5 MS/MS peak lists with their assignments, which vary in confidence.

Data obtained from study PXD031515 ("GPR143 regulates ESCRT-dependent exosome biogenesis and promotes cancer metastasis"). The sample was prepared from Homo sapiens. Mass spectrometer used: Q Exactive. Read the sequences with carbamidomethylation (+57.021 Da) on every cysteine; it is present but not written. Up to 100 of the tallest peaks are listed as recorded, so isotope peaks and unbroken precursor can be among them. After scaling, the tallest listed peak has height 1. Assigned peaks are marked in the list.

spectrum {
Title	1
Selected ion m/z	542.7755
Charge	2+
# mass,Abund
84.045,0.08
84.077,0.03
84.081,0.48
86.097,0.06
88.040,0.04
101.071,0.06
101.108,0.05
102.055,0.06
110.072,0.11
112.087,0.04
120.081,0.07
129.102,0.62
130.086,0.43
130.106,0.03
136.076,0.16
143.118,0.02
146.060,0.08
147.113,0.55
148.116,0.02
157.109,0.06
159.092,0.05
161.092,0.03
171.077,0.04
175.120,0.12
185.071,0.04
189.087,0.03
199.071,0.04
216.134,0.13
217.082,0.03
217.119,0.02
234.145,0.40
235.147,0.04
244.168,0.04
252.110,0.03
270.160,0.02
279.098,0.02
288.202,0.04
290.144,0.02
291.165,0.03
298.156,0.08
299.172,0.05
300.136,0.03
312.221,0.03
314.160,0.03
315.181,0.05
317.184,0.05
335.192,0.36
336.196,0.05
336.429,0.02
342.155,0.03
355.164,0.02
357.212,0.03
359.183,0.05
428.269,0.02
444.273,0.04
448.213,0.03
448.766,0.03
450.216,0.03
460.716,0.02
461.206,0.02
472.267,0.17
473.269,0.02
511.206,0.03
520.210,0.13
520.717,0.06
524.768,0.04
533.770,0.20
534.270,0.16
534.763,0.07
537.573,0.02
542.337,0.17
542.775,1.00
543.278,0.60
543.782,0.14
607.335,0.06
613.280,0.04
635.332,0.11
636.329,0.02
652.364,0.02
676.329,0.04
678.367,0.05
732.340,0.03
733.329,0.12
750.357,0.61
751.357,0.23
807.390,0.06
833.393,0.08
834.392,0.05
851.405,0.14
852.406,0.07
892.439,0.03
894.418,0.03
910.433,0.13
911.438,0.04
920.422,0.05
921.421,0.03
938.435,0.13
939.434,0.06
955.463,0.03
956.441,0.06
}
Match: unidentified

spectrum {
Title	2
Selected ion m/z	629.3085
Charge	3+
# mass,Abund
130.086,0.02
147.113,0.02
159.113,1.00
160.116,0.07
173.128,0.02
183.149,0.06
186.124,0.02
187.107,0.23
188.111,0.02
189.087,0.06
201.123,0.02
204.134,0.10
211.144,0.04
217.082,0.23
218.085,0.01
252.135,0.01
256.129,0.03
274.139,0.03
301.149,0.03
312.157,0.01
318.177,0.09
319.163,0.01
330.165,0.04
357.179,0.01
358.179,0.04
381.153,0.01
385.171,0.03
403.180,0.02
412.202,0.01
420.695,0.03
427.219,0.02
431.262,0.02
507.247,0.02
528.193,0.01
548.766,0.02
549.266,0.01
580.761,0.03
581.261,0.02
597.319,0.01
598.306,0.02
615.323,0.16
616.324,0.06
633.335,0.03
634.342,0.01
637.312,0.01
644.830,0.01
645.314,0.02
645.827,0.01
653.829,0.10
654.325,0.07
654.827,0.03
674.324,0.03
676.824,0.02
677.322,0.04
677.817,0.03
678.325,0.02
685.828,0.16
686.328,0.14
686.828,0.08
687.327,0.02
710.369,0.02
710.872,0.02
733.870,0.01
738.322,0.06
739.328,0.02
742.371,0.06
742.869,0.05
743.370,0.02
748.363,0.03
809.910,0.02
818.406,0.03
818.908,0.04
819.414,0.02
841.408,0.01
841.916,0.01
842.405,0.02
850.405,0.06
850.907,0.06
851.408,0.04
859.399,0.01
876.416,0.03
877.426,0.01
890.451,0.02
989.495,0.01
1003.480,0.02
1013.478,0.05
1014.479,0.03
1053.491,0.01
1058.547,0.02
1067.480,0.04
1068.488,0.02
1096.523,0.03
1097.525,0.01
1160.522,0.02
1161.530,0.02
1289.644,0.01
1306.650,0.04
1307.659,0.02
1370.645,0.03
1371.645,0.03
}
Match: no reliable match

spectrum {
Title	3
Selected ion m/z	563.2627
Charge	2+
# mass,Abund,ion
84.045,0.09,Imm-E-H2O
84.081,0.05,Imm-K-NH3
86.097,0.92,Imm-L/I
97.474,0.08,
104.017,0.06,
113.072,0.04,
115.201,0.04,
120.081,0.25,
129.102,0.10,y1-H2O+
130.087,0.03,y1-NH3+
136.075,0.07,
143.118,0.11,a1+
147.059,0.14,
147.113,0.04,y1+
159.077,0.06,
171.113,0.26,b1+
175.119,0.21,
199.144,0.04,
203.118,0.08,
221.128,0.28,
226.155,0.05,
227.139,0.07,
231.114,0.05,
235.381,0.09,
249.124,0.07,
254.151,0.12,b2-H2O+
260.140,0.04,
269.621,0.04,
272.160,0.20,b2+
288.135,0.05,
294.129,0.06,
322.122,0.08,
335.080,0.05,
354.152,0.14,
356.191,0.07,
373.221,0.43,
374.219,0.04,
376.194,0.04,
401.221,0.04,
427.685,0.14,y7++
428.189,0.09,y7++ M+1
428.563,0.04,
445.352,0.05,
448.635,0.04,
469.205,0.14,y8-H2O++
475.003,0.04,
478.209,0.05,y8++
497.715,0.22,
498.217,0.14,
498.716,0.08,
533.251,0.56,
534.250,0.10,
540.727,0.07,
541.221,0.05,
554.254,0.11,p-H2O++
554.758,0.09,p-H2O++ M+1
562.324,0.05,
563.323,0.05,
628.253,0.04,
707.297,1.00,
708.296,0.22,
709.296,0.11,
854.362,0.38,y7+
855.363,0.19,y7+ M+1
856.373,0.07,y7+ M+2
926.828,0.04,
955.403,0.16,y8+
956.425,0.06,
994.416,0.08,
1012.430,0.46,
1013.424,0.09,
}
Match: (+42.01)-KTPESINS(+79.97)K [likely, 70%]; alternatively K(+42.01)TPESINS(+79.97)K [unlikely, 20%]; alternatively (+42.01)-KTPES(+79.97)INSK [unlikely, 5%]
Positional isomers that this scan does not fully resolve.

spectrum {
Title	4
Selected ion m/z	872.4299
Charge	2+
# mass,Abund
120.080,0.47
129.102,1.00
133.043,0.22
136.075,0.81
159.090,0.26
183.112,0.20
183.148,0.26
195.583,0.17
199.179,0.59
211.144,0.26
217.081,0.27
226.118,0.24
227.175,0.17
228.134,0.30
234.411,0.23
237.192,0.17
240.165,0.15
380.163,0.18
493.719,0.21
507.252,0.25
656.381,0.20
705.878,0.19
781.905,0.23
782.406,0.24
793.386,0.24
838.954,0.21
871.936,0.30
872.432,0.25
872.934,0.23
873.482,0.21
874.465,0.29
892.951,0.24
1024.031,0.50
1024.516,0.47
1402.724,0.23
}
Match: not identified

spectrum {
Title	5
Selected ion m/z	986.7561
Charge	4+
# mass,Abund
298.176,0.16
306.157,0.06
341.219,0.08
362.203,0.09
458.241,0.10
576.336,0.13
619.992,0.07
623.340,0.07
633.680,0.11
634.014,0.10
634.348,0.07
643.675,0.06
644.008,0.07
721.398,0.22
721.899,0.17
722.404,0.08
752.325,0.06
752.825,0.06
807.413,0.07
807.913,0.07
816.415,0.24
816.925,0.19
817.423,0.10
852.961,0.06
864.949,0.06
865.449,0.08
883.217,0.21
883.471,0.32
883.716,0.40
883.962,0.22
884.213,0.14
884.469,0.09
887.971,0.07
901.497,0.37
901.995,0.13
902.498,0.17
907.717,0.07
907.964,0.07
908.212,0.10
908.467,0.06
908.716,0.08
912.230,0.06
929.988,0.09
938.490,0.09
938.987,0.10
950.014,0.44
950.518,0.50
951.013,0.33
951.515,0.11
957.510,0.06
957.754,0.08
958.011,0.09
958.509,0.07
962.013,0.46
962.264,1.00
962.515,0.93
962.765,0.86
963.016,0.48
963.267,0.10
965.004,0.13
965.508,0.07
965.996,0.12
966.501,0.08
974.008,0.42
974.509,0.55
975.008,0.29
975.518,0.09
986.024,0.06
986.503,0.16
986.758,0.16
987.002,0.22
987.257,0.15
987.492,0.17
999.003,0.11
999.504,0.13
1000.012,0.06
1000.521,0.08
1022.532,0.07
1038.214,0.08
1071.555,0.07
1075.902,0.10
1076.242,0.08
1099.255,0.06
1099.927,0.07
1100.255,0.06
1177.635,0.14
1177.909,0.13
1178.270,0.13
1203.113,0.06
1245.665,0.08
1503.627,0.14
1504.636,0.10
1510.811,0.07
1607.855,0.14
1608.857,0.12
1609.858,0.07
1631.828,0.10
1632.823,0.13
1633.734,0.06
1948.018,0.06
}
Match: unknown